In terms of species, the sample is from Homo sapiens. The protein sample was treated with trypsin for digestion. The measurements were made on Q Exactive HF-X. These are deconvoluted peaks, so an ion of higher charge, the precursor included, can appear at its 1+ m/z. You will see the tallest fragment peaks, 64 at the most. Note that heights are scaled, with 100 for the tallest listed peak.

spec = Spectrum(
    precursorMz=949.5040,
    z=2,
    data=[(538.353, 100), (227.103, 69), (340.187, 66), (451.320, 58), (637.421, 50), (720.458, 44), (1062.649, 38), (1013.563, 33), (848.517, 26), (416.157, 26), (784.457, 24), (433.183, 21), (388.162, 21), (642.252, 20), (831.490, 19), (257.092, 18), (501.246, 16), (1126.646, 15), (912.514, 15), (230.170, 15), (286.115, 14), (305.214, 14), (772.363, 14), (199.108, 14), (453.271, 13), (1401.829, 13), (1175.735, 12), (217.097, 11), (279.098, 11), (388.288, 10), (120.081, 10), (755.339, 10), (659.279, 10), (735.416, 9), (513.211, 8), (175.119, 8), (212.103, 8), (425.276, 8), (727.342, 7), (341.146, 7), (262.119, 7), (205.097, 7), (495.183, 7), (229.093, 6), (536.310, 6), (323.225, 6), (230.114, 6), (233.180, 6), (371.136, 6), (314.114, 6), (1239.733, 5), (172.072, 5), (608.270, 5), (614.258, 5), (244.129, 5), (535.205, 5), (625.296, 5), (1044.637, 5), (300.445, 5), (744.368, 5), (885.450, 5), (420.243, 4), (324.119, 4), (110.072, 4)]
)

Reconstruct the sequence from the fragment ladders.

The precursor at m/z 949.5040 with charge 2+ has a neutral mass of 1896.993 Da.

We read the y series from the C-terminus, starting from water plus a proton (19.018):
y1 451.320: +432.302 = K(+304.21)
y2 538.353: +87.033 = S
y3 637.421: +99.068 = V
y4 784.457: +147.036 = M(+15.99)
y5 912.514: +128.057 = Q
y6 1013.563: +101.049 = T
y7 1126.646: +113.083 = L/I
y8 1239.733: +113.087 = L/I
Remainder from the last y ion to MH+: 658.27 = a gap (residues unknown)

b series read N-terminus first; origin at a proton (1.007):
b2 205.097: +204.090 = maybe F + G; order not shown
b3 262.119: +57.022 = G
b5 433.183: +171.064 = maybe G + N; order not shown
b7 659.279: +226.096 = maybe E + P; order not shown
b8 772.363: +113.084 = L/I
b9 885.450: +113.087 = L/I

So far the sequence reads {204.090}G{171.064}{226.096}LLTQM[Oxidation]VSK[TMTpro], with masses in place of the unread parts. Each L may be isoleucine.

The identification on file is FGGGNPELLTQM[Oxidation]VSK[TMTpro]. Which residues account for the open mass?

FG accounts for the 204.090 gap (calc. 204.090).
GN accounts for the 171.064 gap (calc. 171.064).
PE accounts for the 226.096 gap (calc. 226.095).
Whole peptide: calculated 1896.994 Da, measured 1896.993.

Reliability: secure, 99%
Annotation: 538.353 [y2+], 227.103 [internal-PE], 340.187 [internal-PEL], 451.320 [y1+], 637.421 [y3+], 720.458 [y4-CH4SO+], 1062.649 [y7-CH4SO+], 1013.563 [y6+], 848.517 [y5-CH4SO+], 416.157 [b5-NH3+], 784.457 [y4+], 433.183 [b5+], 642.252 [b7-NH3+], 1126.646 [y7+], 912.514 [y5+], 286.115 [internal-GGGN], 305.214 [tag ion], 772.363 [b8+], 199.108 [internal-PE-CO], 453.271 [internal-PELL], 1401.829 [y10-CH4SO+], 1175.735 [y8-CH4SO+], 120.081 [imm. F], 755.339 [b8-NH3+], 659.279 [b7+], 513.211 [b6-NH3+], 212.103 [internal-NP], 341.146 [internal-NPE], 262.119 [b3+], 205.097 [b2+], 229.093 [internal-GGN], 230.114 [internal-TQ], 1239.733 [y8+], 172.072 [internal-GN], 744.368 [a8+], 885.450 [b9+]